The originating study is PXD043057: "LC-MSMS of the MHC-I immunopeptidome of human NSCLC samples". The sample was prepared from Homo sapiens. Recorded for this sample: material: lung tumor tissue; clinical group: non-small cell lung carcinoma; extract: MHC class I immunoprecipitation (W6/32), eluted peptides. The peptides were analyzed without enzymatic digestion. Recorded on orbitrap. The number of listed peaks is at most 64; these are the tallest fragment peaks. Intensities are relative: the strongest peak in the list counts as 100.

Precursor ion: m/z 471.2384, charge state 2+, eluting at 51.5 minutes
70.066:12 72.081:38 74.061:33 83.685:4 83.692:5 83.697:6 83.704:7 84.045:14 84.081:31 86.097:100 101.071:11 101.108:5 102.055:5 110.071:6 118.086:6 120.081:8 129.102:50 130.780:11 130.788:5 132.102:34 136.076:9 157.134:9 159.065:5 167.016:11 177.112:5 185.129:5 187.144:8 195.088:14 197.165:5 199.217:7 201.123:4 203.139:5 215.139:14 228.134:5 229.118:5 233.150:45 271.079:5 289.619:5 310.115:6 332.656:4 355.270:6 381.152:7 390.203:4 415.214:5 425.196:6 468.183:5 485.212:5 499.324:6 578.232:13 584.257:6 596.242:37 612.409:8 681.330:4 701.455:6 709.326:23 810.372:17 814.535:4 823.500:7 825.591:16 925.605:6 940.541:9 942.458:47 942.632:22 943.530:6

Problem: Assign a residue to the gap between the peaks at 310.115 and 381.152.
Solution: The spacing comes out at 71.037. That corresponds to alanine (A), residue mass 71.037.

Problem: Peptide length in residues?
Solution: Its length is 9 residues.

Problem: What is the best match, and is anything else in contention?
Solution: GHDASQITL
Probability: 0.99
Close rivals: none close

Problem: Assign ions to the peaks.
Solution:
74.061  imm(T)
84.045  imm(Q-NH3)
86.097  imm(L/I)
101.071  imm(Q)
110.071  imm(H)
132.102  y(1)
195.088  b(2)
215.139  y(2)-H2O
233.150  y(2)
289.619  b(6)-H2O^2
310.115  b(3)
381.152  b(4)
468.183  b(5)
578.232  b(6)-H2O
596.242  b(6)
681.330  a(7)
709.326  b(7)
810.372  b(8)

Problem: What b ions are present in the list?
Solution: b2, b3, b4, b5, b6, b7 and b8.

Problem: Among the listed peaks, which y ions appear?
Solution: y1 and y2.

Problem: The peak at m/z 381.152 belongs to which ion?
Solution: The peak at m/z 381.152 is the ion b(4), which here means the first 4 residues (GHDA), charge 1+.

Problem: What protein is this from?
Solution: Negative elongation factor C/D (NELFCD, Q8IXH7), residues 273 to 281.